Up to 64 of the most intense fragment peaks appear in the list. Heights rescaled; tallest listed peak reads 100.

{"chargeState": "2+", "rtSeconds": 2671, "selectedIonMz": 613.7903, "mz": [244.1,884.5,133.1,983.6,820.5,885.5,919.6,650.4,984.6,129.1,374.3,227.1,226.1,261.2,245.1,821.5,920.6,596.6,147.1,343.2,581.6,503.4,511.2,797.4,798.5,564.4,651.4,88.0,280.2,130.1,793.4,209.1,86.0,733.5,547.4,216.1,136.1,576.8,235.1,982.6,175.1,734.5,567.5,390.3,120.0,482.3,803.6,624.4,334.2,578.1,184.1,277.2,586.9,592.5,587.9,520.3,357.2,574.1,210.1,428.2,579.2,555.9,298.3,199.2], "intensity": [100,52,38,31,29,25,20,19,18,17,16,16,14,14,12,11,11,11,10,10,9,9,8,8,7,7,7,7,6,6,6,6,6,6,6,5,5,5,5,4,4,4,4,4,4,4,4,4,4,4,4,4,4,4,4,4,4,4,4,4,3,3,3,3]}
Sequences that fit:
#1 DQVSM[+15.9949]FELNK (prob. 99%)
Formula: C52H83N13O19S | Calculated monoisotopic mass: 1225.5649 Da | Mass error: +0.9 ppm | Matched intensity: 54% | Backbone bonds with an ion: 8 of 9 | Protein: DNA topoisomerase domain-containing protein (TGME49_273930, A0A125YLD3) | Location: 230-239 | Protein's organism: Toxoplasma gondii
Fragment annotation: {"b(2)": 244.1, "y(7)": 884.5, "y(8)": 983.6, "y(7) 13C": 885.5, "y(5)": 650.4, "y(8) 13C": 984.6, "y(1)-H2O": 129.1, "y(3)": 374.3, "b(2)-NH3": 227.1, "b(2)-H2O": 226.1, "y(2)": 261.2, "y(1)": 147.1, "b(3)": 343.2, "y(4)": 503.4, "y(6)": 797.4, "y(5) 13C": 651.4, "a(2)": 216.1, "y(3)-NH3": 357.2}

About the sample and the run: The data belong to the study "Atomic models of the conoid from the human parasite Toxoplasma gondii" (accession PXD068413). Source organism: Toxoplasma gondii. Digestion enzyme: trypsin. Instrument = Orbitrap Eclipse. The fragment scans are low resolution (about ±0.5 m/z).